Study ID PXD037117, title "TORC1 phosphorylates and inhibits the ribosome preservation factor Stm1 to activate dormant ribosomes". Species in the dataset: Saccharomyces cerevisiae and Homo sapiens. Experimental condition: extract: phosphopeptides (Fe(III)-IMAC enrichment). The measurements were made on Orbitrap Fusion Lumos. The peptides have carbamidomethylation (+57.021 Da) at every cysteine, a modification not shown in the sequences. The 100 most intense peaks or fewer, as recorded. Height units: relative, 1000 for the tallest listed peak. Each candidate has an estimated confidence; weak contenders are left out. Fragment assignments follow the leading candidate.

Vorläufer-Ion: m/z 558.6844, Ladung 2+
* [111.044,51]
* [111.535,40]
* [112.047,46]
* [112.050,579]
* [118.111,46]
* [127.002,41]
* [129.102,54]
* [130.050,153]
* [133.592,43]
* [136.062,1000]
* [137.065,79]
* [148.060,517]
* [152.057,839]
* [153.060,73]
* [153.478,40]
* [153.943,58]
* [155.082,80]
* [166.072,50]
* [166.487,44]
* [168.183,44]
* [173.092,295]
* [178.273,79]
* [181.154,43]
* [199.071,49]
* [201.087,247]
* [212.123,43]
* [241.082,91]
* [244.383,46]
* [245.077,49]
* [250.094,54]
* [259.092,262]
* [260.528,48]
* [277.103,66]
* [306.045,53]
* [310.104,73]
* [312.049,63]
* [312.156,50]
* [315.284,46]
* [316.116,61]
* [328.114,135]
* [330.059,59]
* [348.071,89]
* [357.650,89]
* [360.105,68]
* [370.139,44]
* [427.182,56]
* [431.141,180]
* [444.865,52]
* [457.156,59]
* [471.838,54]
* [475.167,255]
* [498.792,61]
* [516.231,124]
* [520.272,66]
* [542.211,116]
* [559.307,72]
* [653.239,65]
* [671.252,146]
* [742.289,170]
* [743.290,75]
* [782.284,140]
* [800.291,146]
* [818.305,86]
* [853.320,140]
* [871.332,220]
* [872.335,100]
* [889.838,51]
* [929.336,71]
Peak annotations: 130.050 = y_1-H2O, 148.060 = y_1, 173.092 = a_2, 201.087 = b_2, 259.092 = y_2-H2O, 277.103 = y_2, 316.116 = b_3, 360.105 = int(EDD), 431.141 = b_4, 475.167 = y_4-H3PO4, 742.289 = b_7-H3PO4, 743.290 = b_7-H3PO4 M+1, 818.305 = y_7-H3PO4, 871.332 = b_8-H3PO4, 872.335 = b_8-H3PO4 M+1
Assignment: AEDDIS(ph)EEE
Probability: 0.99
Modified residues: phosphorylation on S6 | Bonds covered: 5 of 8 | Stretches of unproven order: A1-E2, I5-E7